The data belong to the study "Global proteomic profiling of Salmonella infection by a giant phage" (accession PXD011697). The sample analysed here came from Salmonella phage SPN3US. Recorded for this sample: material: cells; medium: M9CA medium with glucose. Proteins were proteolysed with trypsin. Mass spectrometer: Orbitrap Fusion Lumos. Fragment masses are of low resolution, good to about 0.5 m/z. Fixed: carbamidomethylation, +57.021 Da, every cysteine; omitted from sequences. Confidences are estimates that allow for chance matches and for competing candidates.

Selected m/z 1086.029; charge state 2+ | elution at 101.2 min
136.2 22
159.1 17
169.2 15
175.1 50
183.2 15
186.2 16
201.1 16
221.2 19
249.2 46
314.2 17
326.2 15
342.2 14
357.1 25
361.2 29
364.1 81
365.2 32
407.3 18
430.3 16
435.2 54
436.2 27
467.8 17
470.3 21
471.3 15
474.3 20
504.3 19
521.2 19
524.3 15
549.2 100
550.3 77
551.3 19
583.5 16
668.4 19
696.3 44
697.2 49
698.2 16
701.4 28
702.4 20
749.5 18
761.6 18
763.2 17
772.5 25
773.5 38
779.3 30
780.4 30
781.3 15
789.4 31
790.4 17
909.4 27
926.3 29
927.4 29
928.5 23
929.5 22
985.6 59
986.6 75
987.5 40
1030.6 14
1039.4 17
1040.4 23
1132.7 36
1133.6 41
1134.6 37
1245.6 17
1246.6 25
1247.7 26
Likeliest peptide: (pyro)-QHDANFTELFGGVAGGLIADR (very high)
Calculated mass: 2170.0443 Da; Source protein: Uncharacterized protein (SPN3US_0252, G5DEZ5); Location: 65-85; Organism: Salmonella phage; Precursor neutral mass: 2170.043 Da
Assignments: y1+ = 175.1 | a2+ = 221.2 | b2+ = 249.2 | y3+ = 361.2 | b3+ = 364.1 | a4+ = 407.3 | b4+ = 435.2 | y4+ = 474.3 | a5+ = 521.2 | b5+ = 549.2 | a6+ = 668.4 | b6+ = 696.3 | y7+ = 701.4 | y8+ = 772.5 | b7-H2O+ = 779.3 | b8-NH3+ = 909.4 | b8+ = 926.3 | y10+ = 928.5 | y11+ = 985.6 | y20++ = 1030.6 | b9+ = 1039.4 | y12+ = 1132.7 | y13+ = 1245.6